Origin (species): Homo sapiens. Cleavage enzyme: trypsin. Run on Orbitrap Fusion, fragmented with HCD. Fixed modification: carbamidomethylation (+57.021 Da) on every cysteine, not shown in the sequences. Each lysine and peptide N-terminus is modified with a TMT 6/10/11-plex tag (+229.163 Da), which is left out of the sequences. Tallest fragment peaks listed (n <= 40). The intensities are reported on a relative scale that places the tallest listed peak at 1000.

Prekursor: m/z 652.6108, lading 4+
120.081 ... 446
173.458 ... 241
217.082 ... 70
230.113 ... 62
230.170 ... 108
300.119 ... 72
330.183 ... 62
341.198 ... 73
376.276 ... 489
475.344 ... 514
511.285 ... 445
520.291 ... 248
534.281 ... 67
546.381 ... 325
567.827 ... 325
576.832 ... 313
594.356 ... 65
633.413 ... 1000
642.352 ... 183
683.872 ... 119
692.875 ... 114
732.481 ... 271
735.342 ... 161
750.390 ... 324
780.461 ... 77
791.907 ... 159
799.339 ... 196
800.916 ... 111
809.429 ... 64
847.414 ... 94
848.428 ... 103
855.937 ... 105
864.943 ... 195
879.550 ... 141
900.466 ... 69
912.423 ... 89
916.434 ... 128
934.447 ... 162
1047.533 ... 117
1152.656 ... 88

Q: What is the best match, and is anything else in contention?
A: NLHSVTGTLMTDTQFVSAVK, probability 99%

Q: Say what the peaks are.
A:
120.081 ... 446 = imm. F
173.458 ... 241 = ?
217.082 ... 70 = internal-TD
230.113 ... 62 = internal-TQ
230.170 ... 108 = whole tag
300.119 ... 72 = ?
330.183 ... 62 = ?
341.198 ... 73 = b4 2+
376.276 ... 489 = y1
475.344 ... 514 = y2
511.285 ... 445 = b8-H2O 2+
520.291 ... 248 = b8 2+
534.281 ... 67 = ?
546.381 ... 325 = y3
567.827 ... 325 = b9-H2O 2+
576.832 ... 313 = b9 2+
594.356 ... 65 = b3
633.413 ... 1000 = y4
642.352 ... 183 = b10 2+
683.872 ... 119 = b11-H2O 2+
692.875 ... 114 = b11 2+
732.481 ... 271 = y5
735.342 ... 161 = ?
750.390 ... 324 = b12 2+
780.461 ... 77 = b5
791.907 ... 159 = b13-H2O 2+
799.339 ... 196 = ?
800.916 ... 111 = b13 2+
809.429 ... 64 = ?
847.414 ... 94 = ?
848.428 ... 103 = ?
855.937 ... 105 = b14-H2O 2+
864.943 ... 195 = b14 2+
879.550 ... 141 = y6
900.466 ... 69 = ?
912.423 ... 89 = ?
916.434 ... 128 = ?
934.447 ... 162 = ?
1047.533 ... 117 = ?
1152.656 ... 88 = b9